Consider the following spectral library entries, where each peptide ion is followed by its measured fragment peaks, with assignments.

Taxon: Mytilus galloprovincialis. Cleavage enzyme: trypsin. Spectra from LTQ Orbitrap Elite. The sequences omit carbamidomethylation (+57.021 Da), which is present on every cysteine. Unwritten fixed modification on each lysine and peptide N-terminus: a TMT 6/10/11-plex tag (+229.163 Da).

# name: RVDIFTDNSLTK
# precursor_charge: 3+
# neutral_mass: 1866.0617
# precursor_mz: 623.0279
# m/z	norm. int.	ion
110.071	78
120.081	246	immonium F
173.128	49	internal SL-CO
175.118	32
176.160	47
201.123	30	internal SL
218.583	33
230.076	34	internal DN
230.169	342	cleaved tag
253.241	512
257.255	570
259.261	45
259.274	852
300.687	55	b3++
302.670	30
308.006	28
332.049	29
364.150	46	internal FTD
369.244	42
376.275	400	y1+
398.036	29
433.087	44
448.519	37
459.314	42	y2-H2O+
470.174	33
473.333	32
476.319	32
477.322	999	y2+
583.338	373	b3-NH3+
590.405	222	y3+
600.364	280	b3+
616.339	68
665.707	40
668.427	52
677.156	34
677.351	32
677.438	222	y4+
685.458	47	a4+
696.423	270	b4-NH3+
712.100	36
713.450	170	b4+
730.038	35
772.552	35
791.480	121	y5+
828.944	34
832.524	59	a5+
843.490	144	b5-NH3+
860.517	68	b5+
868.521	36
906.506	153	y6+
925.194	39
933.551	52
1004.606	48
1007.554	81	y7+
1059.570	142	b7-NH3+
1076.594	339	b7+
1216.898	49
1249.667	175	a9+
1267.712	46	y9+
1277.656	74	b9+
1350.124	46
1362.766	70
1671.400	68
1850.402	59
Match probability: 99%

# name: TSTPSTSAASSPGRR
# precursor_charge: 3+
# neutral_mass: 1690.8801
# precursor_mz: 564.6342
# m/z	norm. int.	ion
110.071	45
112.087	41	immonium R-NH3
161.091	52
167.081	48	internal PS-H2O
171.076	82
175.119	370	y1+
185.092	68	internal PS
230.170	235	cleaved tag
250.118	68
253.242	324
257.255	271
259.275	398
268.130	64
331.218	100	b1+
400.239	73	b2-H2O+
418.249	148	b2+
444.290	138
451.240	62
468.266	113	y4-NH3+
475.269	93
485.246	42
485.294	110	y4+
491.302	162	a3+
501.287	192	b3-H2O+
519.297	999	b3+
555.300	100	y5-NH3+
572.325	45	y5+
574.295	47
586.801	42
642.331	275	y6-NH3+
645.330	64
659.358	267	y6+
675.385	73	a5+
685.372	224	b5-H2O+
703.383	413	b5+
712.380	43	y7-H2O+
713.370	274	y7-NH3+
714.357	69
730.393	110	y7+
732.364	69
784.405	221	y8-NH3+
786.418	120	b6-H2O+
801.435	93	y8+
804.428	76	b6+
863.473	93
871.435	183	y9-NH3+
873.451	162	b7-H2O+
888.461	117	y9+
891.461	226	b7+
906.430	51
920.699	41
944.477	69
1009.169	55
1017.494	76
1059.513	70	y11-NH3+
1076.536	62	y11+
1113.557	51
1122.886	51
1141.890	52
1156.557	232
1173.584	170
1242.400	49
1533.466	60
1604.082	57
Match probability: 99%

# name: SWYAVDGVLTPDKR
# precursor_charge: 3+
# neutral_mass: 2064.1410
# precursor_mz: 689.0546
# m/z	norm. int.	ion
110.071	161
120.081	75
136.076	71	immonium Y
159.091	260	immonium W
175.119	185	y1+
176.160	63
188.159	66
211.666	48
230.170	572	cleaved tag
251.248	546
257.255	671
259.275	999
317.203	196	b1+
375.250	67
376.276	78
409.268	52
475.286	140	a2+
503.282	163	b2+
525.587	53
530.688	51
532.376	327	y2+
536.120	48
554.091	46
638.349	82	a3+
666.344	408	b3+
684.426	90
709.386	49	a4+
727.428	298	y4-NH3+
737.381	639	b4+
744.457	127	y4+
780.536	51
801.481	85
805.742	49
828.472	74	y5-NH3+
836.449	126	b5+
845.507	50	y5+
914.265	52
918.517	53
931.515	49
941.556	85	y6-NH3+
951.481	303	b6+
957.544	78
958.580	143	y6+
1004.309	57
1008.502	430	b7+
1032.692	54
1108.566	111
1114.674	165	y8+
1144.237	60
1218.958	62
1220.649	86	b9+
1229.697	141	y9+
1328.769	103	y10+
1384.629	58
1399.810	243	y11+
1420.630	67
1454.729	63
1599.502	66
1673.632	70
1750.883	77
1752.901	67
1864.762	80
1895.068	84
1981.035	81
Match probability: 99%

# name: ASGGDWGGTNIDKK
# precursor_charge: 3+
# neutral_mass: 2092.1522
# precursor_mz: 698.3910
# m/z	norm. int.	ion
110.071	56
132.141	36
159.091	35	immonium W
159.133	28
173.150	28
175.119	23
176.160	29
186.153	31
188.160	49
230.170	535	cleaved tag
253.242	632
257.255	697
259.262	31
261.269	999
273.212	32	a1+
301.208	78	b1+
330.271	28
356.060	21
376.275	102	y1+
388.240	56	b2+
504.374	28
575.406	32
576.409	50
580.366	33
597.512	25
617.309	278	b5+
695.278	23
714.036	23
731.352	37
733.532	92	y2+
774.552	22
848.558	31	y3+
855.865	28
918.434	29
944.608	23	y4-NH3+
969.017	43
983.275	28
1018.484	40	b9+
1132.514	35	b10+
1160.614	27
1168.634	27
1217.719	26
1236.591	26
1238.663	34
1272.496	27
1320.729	35
1323.572	25
1358.339	31
1360.629	118	b12+
1492.760	28
1507.725	35
1548.046	29
1558.989	28
1561.738	28
1621.260	35
1636.843	40
1706.830	41
1717.301	31
1776.882	45
1777.931	43
1778.886	84
1784.904	46
1803.883	59
1806.305	32
Match probability: 99%

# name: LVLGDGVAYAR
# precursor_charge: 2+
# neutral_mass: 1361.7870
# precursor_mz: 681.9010
# m/z	norm. int.	ion
110.071	80
116.070	38
136.076	242	immonium Y
158.092	81	y1-NH3+
175.119	253	y1+
188.159	32
207.112	73	internal AY-CO
217.921	35
228.134	47	internal GVA
230.170	613	cleaved tag
235.107	36	internal AY
248.180	84
251.247	387
253.254	44
255.248	33
255.261	495
259.261	36
261.268	585
283.838	32
315.259	301	a1+
334.178	33	internal VAY
343.254	417	b1+
392.191	93	y3-NH3+
414.326	34	a2+
442.228	49
442.322	187	b2+
457.250	167
492.207	33
498.139	34
514.266	35
555.405	116	b3+
584.804	44
612.337	36
612.428	88	b4+
614.708	34
617.790	32
632.040	32
636.345	840	y6+
650.264	37
727.454	192	b5+
736.240	39
784.475	582	b6+
808.395	213	y8+
855.546	147	a7+
876.050	48
880.729	43
883.544	218	b7+
921.476	227	y9+
929.451	37
932.647	41
954.584	255	b8+
1005.672	42
1020.544	411	y10+
1027.202	44
1089.346	40
1133.623	182
1170.961	45
1188.632	129
1204.664	312
1205.667	999
1206.554	44
1208.674	302
1212.403	50
1279.378	51
Match probability: 99%

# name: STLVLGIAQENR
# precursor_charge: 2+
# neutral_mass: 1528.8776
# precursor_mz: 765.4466
# m/z	norm. int.	ion
120.081	39
142.196	30
158.373	29
175.118	98	y1+
176.159	30
177.805	30
188.159	78
201.351	29
202.501	37
228.568	32
230.170	293	cleaved tag
236.996	30
253.242	306
255.261	377
257.255	385
259.261	35
259.274	540
270.436	36
281.496	30
288.654	31
289.162	64	y2+
289.207	62	a1+
307.859	31
310.909	32
317.202	67	b1+
320.047	31
320.626	30
329.144	34	internal AQE
354.373	31
377.815	34
390.255	63	a2+
400.237	36	b2-H2O+
418.248	56	b2+
424.502	36
459.377	34
520.927	45
527.792	59
531.332	174	b3+
545.666	40
549.701	46
565.567	40
602.405	67	a4+
630.402	183	b4+
701.466	39
743.480	45	b5+
754.871	53
787.405	184	y7+
800.511	315	b6+
898.713	52
900.485	85	y8+
913.586	86	b7+
980.607	55
999.557	246	y9+
1060.460	49
1112.629	97	y10+
1114.147	54
1213.680	138	y11+
1300.710	225
1371.748	162
1372.760	999
1375.772	149
1376.758	72
1511.361	62
1514.104	68
Match probability: 99%